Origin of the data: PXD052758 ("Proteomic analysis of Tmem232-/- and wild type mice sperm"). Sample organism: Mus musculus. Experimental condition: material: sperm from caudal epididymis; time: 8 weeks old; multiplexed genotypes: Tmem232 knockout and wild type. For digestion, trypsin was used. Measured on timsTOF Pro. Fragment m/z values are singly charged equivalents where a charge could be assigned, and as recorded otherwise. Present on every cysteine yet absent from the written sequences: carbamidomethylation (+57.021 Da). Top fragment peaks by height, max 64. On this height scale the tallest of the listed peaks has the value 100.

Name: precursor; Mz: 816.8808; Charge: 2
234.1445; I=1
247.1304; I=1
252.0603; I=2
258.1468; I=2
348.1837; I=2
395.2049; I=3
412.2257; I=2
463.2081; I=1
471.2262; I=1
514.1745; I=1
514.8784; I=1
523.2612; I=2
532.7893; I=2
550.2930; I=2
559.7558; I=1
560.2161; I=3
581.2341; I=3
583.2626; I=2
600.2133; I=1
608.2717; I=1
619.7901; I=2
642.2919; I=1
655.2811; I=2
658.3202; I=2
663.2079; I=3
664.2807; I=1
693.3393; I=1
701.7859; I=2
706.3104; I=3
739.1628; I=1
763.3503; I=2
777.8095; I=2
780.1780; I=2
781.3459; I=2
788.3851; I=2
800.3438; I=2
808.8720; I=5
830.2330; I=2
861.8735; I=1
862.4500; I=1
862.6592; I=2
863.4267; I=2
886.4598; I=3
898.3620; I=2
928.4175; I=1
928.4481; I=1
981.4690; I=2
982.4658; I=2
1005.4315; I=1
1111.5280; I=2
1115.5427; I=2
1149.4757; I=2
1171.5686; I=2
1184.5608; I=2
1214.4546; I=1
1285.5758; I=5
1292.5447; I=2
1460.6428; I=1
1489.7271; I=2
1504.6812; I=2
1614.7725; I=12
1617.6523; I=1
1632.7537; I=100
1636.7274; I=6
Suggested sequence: HGSLQEYLQNDGGSK
Assignment confidence: 90%
Monoisotopic mass: 1631.7540 Da | Mass error: -4.2 ppm | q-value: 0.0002
Fragment annotation: y2 = 234.1445; y4 = 348.1837; b4 = 395.2049; y5 = 463.2081; b5 = 523.2612; y11(2+) = 619.7901; b8 = 928.4481; y9 = 981.4690; b11 = 1285.5758; precursor = 1632.7537